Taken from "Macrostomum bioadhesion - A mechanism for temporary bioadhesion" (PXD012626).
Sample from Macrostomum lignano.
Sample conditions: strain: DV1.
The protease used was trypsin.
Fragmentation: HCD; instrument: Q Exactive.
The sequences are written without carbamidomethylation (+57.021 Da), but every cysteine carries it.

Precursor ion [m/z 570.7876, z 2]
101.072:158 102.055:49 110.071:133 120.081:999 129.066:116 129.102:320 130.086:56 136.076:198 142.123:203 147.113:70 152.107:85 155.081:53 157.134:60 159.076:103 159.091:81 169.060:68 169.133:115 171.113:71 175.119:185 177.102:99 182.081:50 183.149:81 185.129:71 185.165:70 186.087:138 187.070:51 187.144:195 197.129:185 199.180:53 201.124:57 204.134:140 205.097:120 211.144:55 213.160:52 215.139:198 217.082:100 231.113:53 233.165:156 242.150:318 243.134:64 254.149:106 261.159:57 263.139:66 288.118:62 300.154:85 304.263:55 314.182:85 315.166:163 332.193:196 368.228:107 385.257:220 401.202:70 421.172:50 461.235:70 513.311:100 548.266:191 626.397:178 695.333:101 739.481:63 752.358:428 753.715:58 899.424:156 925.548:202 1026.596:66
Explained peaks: 147.113 -> y1 +K | 204.134 -> y2 +G | 332.193 -> y3 +Q | 461.235 -> y4 +E | 548.266 -> y5 +S | 695.333 -> y6 +F | 752.358 -> y7 +G | 899.424 -> y8 +F | 129.066 -> b2 +GA | 242.150 -> b3 +L | 129.102 -> y1-H2O | 130.086 -> y1-NH3 | 314.182 -> y3-H2O | 315.166 -> y3-NH3 | 101.072 -> a2 | 421.172 -> GFSE internal | 102.055 -> imm(E) | 120.081 -> imm(F)
Shortlist:
1. GALFGFSEQGK [firm, 99%]
Mods: none
Chemical formula: C52H77N13O16
Calculated mass: 1139.5611 Da
Precursor error: -0.4 ppm
Explained intensity: 44%
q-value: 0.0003
Protein match: Major vault protein (A0A1I8JD39)
Observed mass: 1139.561 Da
Residues the ladder does not order: G1-A2
Further peaks fit a co-eluting peptide: LTGELLQPLR (2+), giving 175.119 -> y1 | 215.139 -> b2 | 385.257 -> y3 | 401.202 -> b4 | 513.311 -> y4 | 626.397 -> y5 | 739.481 -> y6 | 925.548 -> y8 | 1026.596 -> y9